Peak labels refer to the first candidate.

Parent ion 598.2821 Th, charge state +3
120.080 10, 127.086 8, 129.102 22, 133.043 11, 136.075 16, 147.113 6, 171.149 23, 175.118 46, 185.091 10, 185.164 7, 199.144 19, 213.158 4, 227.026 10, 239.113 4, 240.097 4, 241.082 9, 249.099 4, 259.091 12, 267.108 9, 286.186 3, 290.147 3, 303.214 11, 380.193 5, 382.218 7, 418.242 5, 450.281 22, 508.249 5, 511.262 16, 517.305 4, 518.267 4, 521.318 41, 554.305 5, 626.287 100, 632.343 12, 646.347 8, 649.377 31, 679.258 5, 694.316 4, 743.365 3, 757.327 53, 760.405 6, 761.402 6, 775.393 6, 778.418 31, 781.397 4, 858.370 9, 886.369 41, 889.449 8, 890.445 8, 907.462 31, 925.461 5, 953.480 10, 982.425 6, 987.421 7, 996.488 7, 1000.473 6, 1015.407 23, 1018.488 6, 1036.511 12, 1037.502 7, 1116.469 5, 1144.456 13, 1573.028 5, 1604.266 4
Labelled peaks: 175.118 = y1, 303.214 = y2, 450.281 = y3, 521.318 = y4, 649.377 = y5, 778.418 = y6, 907.462 = y7, 1036.511 = y8, 382.218 = b3, 511.262 = b4, 626.287 = b5, 757.327 = b6, 886.369 = b7, 1015.407 = b8, 1144.456 = b9, 286.186 = y2-NH3, 760.405 = y6-H2O, 889.449 = y7-H2O, 1018.488 = y8-H2O, 858.370 = a7, 987.421 = a8, 241.082 = EE-H2O internal, 259.091 = EE internal, 120.080 = imm. F, 890.445 = y7-H2O isotope
Matches:
* [+57.0215]-RPAEDMEEEQAFKR (confidence 70%)
Measured neutral mass: 1791.824 Da

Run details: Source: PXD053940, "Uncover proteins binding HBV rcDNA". Source species: Homo sapiens. Host proteins taking part in repair of hepatitis B virus relaxed circular DNA into cccDNA were sought with an in vitro repair system. Streptavidin beads carrying biotinylated HBV rcDNA, or beads without rcDNA as control, were incubated with HepG2-NTCP-K7 cell extract, and the bound proteins were identified by mass spectrometry. Experimental condition: strain: HepG2-NTCP-K7; material: cell extract; time: 5 min; extract: streptavidin bead pull-down, urea elution. Proteins were subjected to digestion with trypsin. Spectra were acquired by HCD fragmentation; the instrument was Orbitrap Exploris 480.